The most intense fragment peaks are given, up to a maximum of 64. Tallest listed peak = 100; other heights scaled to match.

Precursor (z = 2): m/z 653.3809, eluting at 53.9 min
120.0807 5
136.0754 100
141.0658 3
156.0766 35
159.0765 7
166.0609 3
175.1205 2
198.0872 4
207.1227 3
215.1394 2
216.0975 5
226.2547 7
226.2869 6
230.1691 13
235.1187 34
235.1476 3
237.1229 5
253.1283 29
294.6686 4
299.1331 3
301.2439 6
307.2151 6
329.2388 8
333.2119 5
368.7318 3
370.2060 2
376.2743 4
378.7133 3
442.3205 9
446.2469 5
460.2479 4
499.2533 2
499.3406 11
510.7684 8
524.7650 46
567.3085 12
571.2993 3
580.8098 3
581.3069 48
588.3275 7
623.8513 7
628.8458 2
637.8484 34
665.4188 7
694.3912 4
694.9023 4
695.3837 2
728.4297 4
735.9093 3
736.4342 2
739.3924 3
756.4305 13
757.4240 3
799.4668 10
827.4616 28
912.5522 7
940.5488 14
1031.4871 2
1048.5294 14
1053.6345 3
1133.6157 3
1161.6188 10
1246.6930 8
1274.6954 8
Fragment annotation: y1 +H (156.0766) | y2 +P (253.1283) | b1 +(tmt)-V (329.2388) | b2 +L (442.3205) | b3 +G (499.3406) | b5 +PC(cam) (756.4305) | b6 +A (827.4616) | b7 +L (940.5488) | b8 +L (1053.6345) | y2-H2O (235.1187) | a1 (301.2439) | a5 (728.4297) | a6 (799.4668) | a7 (912.5522) | intact tag (230.1691)
Rank 1: (tmt)-VLGPC(cam)ALLPH
Confidence: 0.99
PTMs: a TMT 6/10/11-plex tag on the N-terminus and carbamidomethylation on C5
Chemical formula: C57[13C]4H101N14[15N]O14S
Explained intensity: 34%
Species: Homo sapiens
Cleavage: one end was not made by the enzyme
Order not fixed by the main ion series: P4-C5

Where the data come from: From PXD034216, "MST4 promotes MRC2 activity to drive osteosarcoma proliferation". The analysed material came from Homo sapiens. The protease used was trypsin. How were the spectra acquired? On Orbitrap Fusion, using HCD.